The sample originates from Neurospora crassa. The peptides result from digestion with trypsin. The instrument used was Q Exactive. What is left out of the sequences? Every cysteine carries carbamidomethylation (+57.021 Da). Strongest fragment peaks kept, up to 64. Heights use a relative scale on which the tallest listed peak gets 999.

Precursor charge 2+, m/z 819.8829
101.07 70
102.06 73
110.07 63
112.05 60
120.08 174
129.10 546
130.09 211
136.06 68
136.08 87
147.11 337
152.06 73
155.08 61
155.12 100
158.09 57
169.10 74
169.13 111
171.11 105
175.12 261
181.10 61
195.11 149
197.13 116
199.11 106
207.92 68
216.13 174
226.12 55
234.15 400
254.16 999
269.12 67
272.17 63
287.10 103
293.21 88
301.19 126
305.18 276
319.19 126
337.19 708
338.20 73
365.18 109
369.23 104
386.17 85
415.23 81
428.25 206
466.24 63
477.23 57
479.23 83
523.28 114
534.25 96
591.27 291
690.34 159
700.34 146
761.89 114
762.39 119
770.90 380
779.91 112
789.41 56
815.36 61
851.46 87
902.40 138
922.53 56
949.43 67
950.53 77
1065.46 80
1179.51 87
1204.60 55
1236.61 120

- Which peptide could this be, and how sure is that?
  RPT(+79.97)WASAVVGGGDASK
Certainty: 0.85
Alternatives: RPTWAS(+79.97)AVVGGGDASK, 0.10

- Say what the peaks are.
  y1-H2O+ (129.10), y1-NH3+ (130.09), y1+ (147.11), int. AV (171.11), y2-H2O+ (216.13), y2+ (234.15), b2+ (254.16), int. GGGD (287.10), y3+ (305.18), y5+ (477.23), b4-H3PO4+ (523.28), y6+ (534.25), y7+ (591.27), y8+ (690.34), precursor-H3PO4++ (770.90), y9+ (789.41), b8-H3PO4+ (851.46), b8+ (949.43), y13+ (1204.60), b13-H3PO4+ (1236.61)

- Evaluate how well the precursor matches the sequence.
  Taking 819.8854 as the calculated m/z, the error equals -3.1 ppm.

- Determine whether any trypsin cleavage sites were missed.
  None present.

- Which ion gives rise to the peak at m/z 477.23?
  The signal at m/z 477.23 corresponds to y5+, namely the last 5 residues (GDASK), charge 1+.

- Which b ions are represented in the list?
  b2 and b8.